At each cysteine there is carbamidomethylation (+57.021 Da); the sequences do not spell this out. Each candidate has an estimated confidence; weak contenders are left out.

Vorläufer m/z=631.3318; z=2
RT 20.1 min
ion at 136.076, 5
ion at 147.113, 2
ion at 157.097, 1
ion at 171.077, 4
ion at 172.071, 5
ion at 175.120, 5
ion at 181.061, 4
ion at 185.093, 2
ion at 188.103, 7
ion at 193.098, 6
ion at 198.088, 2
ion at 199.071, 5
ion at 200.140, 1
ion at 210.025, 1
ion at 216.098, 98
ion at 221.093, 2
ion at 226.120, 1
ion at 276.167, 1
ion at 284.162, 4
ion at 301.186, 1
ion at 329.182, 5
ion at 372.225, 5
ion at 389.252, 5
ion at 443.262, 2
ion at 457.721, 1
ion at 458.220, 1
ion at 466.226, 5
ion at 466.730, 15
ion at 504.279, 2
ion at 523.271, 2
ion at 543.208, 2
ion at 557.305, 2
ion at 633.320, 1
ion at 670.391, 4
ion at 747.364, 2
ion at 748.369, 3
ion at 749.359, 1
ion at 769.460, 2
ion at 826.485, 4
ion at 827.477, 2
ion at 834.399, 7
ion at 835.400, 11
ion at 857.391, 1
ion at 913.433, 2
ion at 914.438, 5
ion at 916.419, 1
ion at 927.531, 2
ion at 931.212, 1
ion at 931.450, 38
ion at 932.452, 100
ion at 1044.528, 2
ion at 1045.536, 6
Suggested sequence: GYNTGVINAPQK - very likely, 90%
Modified residues: none; Explained intensity: 9%; Residues whose order the peaks leave open: G1-Y2, P10-Q11
Interpreted peaks: a2 = 193.098, y3 = 372.225, Y immonium = 136.076, y8 = 826.485, y6 = 670.391, y4 = 443.262, y9 = 927.531, y1 = 147.113, y5 = 557.305, y7 = 769.460, b2 = 221.093

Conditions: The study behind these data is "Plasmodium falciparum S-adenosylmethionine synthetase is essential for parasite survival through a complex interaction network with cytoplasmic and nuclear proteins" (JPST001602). The sample: organism: Plasmodium falciparum; strain: NF54; extract: streptavidin pull-down of biotinylated proteins; method: nanoLC-MS/MS Orbitrap Exploris 480 DDA positive mode. Digestion enzyme: trypsin. Which fragmentation method? HCD.